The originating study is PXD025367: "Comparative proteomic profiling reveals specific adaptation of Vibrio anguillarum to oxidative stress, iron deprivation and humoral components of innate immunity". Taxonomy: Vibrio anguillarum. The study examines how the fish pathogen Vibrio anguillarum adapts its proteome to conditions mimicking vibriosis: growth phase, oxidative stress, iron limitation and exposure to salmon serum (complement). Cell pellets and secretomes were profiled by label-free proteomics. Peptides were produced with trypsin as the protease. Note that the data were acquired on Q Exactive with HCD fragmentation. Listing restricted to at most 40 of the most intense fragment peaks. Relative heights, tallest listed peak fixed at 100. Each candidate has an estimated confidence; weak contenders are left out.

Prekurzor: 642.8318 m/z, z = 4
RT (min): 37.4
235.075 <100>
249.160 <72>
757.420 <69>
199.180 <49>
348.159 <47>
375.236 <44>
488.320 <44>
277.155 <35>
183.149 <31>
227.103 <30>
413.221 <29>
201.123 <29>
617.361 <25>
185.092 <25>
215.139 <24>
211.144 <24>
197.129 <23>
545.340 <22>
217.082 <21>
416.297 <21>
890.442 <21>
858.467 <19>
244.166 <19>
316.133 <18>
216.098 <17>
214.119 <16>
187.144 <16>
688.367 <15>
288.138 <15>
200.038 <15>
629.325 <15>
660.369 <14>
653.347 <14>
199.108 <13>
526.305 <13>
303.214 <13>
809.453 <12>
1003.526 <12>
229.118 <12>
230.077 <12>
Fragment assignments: 303.214 -> y(2), 416.297 -> y(3), 545.340 -> y(4), 660.369 -> y(5), 757.420 -> y(6), 858.467 -> y(7), 688.367 -> b(6), 890.442 -> b(8), 1003.526 -> b(9)
Rank 1: DSFKPLMALYLTDNTTPDEIRK (confidence 90%)
Precursor error: +1.5 ppm
Intensity explained: 19%
Backbone bonds with an ion: 9 of 21
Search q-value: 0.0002
Protein: Dihydroorotase (pyrC, A0AAW4AQE6)
Protein's organism: Vibrio anguillarum
Measured neutral mass: 2567.298 Da